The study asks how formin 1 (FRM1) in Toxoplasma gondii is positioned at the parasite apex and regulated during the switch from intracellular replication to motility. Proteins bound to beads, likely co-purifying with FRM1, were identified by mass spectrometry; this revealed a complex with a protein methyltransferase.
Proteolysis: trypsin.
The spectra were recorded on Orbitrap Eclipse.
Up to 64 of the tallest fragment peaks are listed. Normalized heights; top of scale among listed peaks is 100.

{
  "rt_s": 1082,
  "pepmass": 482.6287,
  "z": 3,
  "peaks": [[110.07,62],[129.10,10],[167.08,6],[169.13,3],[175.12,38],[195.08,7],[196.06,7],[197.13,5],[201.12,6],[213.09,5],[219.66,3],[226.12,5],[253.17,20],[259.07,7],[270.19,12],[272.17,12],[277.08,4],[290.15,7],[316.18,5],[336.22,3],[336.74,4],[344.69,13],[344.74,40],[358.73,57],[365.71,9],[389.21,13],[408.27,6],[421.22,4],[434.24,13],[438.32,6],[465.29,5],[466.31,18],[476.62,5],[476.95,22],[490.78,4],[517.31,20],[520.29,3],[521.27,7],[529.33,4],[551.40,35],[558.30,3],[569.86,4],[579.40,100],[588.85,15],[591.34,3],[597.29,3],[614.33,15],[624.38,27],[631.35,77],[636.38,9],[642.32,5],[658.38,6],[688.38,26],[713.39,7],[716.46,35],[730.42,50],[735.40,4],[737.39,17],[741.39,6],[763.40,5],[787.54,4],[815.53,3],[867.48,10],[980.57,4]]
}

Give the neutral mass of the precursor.
1444.864 Da, i.e. (m/z − 1.00728) × 3.

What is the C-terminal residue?
Arginine, R.

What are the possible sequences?
IRPVLHVNKVDR
Chance of being right: 0.99
Next best: nothing close

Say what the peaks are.
- 110.07: immonium H
- 169.13: int PV-CO
- 175.12: y1
- 197.13: int PV
- 253.17: b2-NH3
- 270.19: b2
- 290.15: y2
- 316.18: y5²⁺
- 358.73: b6²⁺
- 365.71: y6²⁺
- 389.21: y3
- 408.27: b7²⁺
- 434.24: y7²⁺
- 438.32: a4
- 465.29: b8²⁺
- 466.31: b4
- 476.62: p-H2O³⁺
- 476.95: p-NH3³⁺
- 490.78: y8²⁺
- 517.31: y4
- 529.33: b9²⁺
- 551.40: a5
- 569.86: b10-H2O²⁺
- 579.40: b5
- 588.85: y10²⁺
- 614.33: y5-NH3
- 631.35: y5
- 636.38: b11²⁺
- 658.38: y11-NH3²⁺
- 713.39: y6-NH3
- 716.46: b6
- 730.42: y6
- 787.54: a7
- 815.53: b7
- 867.48: y7
- 980.57: y8

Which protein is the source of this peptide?
Translation elongation factor 2 family protein, putative (TGME49_205470, S8F5K7), residues 265 to 276.

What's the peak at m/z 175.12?
m/z: 175.12 | Ion: y1 | Description: the last residue (R), charge 1+

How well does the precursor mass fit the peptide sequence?
+1.1 ppm, based on a calculated m/z of 482.6282.

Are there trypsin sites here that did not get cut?
Missed sites: 1, after K9.